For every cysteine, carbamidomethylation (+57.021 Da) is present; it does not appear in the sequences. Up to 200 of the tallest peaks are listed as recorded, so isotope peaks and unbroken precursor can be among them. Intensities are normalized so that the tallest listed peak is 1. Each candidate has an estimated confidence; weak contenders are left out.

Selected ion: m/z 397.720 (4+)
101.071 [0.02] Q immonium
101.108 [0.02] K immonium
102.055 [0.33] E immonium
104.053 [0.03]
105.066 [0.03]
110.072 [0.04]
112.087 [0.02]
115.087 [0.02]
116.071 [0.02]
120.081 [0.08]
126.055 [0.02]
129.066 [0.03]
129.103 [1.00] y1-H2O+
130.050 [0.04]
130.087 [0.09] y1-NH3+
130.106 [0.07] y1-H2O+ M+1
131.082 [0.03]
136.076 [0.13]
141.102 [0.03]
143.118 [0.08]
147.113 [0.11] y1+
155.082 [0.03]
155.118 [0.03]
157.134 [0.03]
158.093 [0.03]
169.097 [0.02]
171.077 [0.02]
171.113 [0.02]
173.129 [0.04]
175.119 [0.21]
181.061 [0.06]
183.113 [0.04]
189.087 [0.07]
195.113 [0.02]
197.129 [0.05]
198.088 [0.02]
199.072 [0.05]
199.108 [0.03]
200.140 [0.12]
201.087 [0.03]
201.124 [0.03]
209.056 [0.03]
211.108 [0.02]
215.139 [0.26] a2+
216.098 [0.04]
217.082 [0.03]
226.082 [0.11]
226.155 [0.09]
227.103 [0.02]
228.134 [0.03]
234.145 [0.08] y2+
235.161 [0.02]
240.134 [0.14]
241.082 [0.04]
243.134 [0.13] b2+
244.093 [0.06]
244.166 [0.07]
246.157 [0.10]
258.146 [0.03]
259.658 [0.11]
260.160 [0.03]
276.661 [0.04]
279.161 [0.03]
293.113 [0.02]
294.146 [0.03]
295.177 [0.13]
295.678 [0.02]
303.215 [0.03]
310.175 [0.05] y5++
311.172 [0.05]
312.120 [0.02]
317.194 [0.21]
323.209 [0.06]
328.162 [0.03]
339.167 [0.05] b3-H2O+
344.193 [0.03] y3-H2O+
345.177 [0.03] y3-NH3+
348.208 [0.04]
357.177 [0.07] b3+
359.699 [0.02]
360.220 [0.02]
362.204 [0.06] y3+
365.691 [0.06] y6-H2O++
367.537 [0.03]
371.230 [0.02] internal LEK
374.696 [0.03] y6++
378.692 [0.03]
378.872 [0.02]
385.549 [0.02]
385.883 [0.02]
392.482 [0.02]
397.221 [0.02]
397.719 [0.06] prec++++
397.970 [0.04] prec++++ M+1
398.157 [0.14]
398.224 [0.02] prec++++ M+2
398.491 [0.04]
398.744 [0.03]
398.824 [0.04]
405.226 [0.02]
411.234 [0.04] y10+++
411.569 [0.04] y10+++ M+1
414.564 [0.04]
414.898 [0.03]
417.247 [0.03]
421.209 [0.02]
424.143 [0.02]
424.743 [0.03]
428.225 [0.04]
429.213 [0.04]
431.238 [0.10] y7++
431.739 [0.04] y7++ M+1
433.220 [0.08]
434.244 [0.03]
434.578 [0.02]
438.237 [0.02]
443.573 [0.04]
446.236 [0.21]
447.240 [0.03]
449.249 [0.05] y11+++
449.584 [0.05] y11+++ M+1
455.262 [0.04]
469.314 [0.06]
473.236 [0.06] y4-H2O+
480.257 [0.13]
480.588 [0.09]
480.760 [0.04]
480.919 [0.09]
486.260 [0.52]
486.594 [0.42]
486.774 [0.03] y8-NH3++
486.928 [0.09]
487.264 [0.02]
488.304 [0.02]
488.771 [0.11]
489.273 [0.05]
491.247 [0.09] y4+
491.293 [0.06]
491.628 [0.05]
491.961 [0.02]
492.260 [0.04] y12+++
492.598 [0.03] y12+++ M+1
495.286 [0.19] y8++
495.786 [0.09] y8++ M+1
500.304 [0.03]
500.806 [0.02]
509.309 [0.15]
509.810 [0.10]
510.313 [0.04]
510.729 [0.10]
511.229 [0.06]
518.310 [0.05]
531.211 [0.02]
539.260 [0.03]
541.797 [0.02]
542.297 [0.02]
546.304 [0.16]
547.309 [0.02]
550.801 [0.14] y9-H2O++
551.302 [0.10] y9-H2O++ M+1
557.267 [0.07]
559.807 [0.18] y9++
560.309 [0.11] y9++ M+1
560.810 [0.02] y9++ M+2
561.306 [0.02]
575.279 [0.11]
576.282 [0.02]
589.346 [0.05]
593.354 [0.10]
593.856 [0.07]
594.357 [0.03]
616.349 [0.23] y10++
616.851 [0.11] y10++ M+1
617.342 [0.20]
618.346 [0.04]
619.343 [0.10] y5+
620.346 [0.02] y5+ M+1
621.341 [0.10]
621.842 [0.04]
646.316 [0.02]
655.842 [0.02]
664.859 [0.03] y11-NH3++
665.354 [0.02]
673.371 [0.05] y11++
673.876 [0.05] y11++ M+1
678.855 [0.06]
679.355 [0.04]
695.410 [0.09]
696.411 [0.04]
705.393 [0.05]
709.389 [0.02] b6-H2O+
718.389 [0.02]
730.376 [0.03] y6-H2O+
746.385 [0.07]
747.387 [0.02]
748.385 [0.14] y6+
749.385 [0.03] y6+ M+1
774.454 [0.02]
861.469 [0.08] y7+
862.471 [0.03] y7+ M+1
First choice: LENLEKIEKEQSK
Probability: 99%
Elemental formula: C68H118N18O25 | Theoretical neutral mass: 1586.8516 Da | Explained intensity: 37% | Precursor neutral mass: 1586.851 Da | Order taken from the database: none

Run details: Sample source (organism): Homo sapiens. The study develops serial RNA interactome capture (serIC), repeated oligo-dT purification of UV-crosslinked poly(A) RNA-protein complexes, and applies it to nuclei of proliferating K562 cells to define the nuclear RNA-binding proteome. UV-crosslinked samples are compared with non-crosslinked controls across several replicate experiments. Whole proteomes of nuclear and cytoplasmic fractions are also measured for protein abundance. Experimental condition: strain: K562; material: nuclear fraction; extract: total protein; method: nanoLC-MS/MS Q Exactive Plus, data-dependent. Fragmentation mode: HCD.